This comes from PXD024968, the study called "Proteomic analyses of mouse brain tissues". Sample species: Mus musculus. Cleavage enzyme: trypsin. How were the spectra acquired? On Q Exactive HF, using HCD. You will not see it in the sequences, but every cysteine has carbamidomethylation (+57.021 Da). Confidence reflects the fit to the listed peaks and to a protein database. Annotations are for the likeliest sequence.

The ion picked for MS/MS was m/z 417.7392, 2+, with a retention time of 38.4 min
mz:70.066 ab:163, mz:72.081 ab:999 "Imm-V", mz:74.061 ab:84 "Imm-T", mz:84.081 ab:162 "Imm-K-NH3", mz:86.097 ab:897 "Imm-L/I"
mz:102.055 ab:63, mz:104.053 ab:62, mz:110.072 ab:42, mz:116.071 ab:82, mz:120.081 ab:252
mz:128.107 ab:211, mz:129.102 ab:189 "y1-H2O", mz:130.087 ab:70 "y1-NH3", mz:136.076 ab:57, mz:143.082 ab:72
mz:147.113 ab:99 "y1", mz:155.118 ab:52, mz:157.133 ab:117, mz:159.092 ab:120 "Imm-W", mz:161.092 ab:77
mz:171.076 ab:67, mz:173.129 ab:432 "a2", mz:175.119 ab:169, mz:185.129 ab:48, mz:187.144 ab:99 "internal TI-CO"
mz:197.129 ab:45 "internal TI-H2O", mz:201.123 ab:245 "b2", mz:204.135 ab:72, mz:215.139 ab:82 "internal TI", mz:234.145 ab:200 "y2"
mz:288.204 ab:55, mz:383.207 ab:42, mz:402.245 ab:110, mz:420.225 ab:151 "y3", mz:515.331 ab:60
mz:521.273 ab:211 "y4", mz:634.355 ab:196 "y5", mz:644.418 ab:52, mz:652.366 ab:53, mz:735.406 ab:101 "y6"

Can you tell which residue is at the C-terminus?
K (lysine).

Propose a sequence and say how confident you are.
VTITWSK
Conf.: secure, 99%